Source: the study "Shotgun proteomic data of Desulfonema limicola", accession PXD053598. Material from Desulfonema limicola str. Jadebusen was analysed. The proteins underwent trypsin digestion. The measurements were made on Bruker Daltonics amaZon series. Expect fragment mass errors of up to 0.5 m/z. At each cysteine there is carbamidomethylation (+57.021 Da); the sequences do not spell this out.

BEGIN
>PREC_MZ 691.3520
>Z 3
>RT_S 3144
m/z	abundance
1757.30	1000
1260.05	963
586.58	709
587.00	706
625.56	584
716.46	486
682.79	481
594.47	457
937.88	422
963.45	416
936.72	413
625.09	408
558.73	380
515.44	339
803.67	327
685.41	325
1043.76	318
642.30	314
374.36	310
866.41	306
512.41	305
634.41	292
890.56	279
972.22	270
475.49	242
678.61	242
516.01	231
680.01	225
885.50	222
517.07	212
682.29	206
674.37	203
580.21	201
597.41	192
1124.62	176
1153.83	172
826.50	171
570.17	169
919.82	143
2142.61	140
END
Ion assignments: 374.36 y3 +VKK; 475.49 y4 +T; 716.46 y7 +AVA; 803.67 y8 +S; 515.44 y10++ +PE; 558.73 y11++ +S; 594.47 y12++ +A; 1757.30 y17; 586.58 y17+++; 936.72 y18++ +D; 625.09 y18+++; 642.30 b6; 885.50 b8 +KD; 1043.76 b10 +AS; 963.45 b19++; 890.56 b18-H2O++; 685.41 parent-H2O+++
Sequence: SIDPNDKDASPESAVATVKK (prob. 0.99)
Chemical formula: C87H146N24O34 | Monoisotopic mass: 2071.0433 Da | Error: -4.4 ppm | Backbone bonds with an ion: 11 of 19 | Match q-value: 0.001 | Precursor neutral mass: 2071.034 Da | Order not shown by the fragments: S1-I2, P4-D6, K7-D8, P11-E12, A14-A16, V18-K19